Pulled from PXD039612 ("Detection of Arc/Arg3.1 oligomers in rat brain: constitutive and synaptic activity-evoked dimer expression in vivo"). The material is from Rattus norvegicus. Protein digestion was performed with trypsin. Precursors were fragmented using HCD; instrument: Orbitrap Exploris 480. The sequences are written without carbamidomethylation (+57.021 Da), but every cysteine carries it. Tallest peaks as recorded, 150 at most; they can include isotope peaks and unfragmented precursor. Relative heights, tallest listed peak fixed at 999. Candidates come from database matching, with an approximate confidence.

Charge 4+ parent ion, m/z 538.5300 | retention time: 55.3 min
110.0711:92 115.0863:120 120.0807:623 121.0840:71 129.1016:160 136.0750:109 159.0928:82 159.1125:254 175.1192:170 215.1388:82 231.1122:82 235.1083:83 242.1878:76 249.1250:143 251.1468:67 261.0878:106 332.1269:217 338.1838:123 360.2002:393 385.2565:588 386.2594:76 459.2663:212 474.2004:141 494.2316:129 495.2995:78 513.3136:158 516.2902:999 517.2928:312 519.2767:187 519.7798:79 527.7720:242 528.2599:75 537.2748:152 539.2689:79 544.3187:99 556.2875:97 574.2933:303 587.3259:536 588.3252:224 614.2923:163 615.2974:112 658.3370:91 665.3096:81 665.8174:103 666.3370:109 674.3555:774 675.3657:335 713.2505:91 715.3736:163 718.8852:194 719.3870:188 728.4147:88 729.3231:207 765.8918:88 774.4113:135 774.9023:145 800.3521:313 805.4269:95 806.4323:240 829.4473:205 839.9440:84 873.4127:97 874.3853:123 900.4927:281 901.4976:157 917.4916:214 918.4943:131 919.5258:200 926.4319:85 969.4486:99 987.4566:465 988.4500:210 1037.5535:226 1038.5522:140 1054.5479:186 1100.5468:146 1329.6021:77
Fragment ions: 175.1192 y1 +R; 385.2565 y3 +PL; 513.3136 y4 +Q; 728.4147 y6 +SQ; 829.4473 y7 +T; 900.4927 y8 +A; 1037.5535 y9 +H; 519.2767 y9++; 718.8852 y13++; 474.2004 b5; 774.4113 y14-NH3++; 115.0863 a2; 332.1269 internal AME; 110.0711 immonium H; 386.2594 y3 isotope; 519.7798 y9++ isotope; 719.3870 y13++ isotope; 901.4976 y8 isotope; 1038.5522 y9 isotope
Top candidate: AAMEALQSQALHATSQQPLR, 0.90
PTMs: none | Molecular formula: C90H151N29O30S | Monoisotopic mass: 2150.0902 Da | Precursor mass error: +0.3 ppm | Cleavages seen: 9 of 19 | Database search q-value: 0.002 | Species: Rattus norvegicus | Precursor neutral mass: 2150.091 Da
Looks chimeric with: LTGFHETSNINDFSAGVANR [z=4] - 215.1388 b2; 360.2002 y3; 459.2663 y4; 516.2902 y5; 556.2875 b5; 587.3259 y6; 674.3555 y7; 873.4127 b8; 987.4566 b9; 1329.6021 b12